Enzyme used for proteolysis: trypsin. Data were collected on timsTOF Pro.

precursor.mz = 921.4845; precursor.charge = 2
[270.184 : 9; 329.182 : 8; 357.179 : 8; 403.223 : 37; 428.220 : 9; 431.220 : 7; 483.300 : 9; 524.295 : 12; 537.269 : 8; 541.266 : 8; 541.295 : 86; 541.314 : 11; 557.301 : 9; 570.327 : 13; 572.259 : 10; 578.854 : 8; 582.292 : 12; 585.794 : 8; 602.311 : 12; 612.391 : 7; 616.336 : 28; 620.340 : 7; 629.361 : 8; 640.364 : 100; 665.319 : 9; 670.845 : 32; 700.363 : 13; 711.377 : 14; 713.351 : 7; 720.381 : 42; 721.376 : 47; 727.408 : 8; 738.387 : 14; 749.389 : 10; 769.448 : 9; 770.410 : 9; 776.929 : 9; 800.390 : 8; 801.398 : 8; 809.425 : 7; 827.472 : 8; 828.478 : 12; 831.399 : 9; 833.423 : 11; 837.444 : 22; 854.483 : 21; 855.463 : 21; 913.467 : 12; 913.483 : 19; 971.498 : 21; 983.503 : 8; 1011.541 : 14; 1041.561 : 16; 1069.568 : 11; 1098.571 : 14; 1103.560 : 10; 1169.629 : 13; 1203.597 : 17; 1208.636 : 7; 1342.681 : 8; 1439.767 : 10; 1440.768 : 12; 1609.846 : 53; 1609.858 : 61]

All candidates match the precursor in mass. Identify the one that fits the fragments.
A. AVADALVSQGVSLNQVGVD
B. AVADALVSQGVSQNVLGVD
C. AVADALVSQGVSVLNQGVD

Result: B, AVADALVSQGVSQNVLGVD. Per candidate, the matched b and y ions number 9 for A, 12 for B and 9 for C.

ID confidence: 99%
Peaks accounted for: 270.18 [internal VLG]; 329.18 [a4+]; 357.18 [b4+]; 403.22 [y4+]; 428.22 [b5+]; 541.30 [b6+]; 616.34 [y6+]; 640.36 [b7+]; 727.41 [b8+]; 827.47 [a9+]; 837.44 [b9-H2O+]; 855.46 [b9+]; 913.47 [y9-NH3+]; 1011.54 [b11+]; 1098.57 [b12+]; 1208.64 [b13-H2O+]; 1439.77 [b15+]; 1440.77 [b15+ iso1]; 1609.86 [b17+]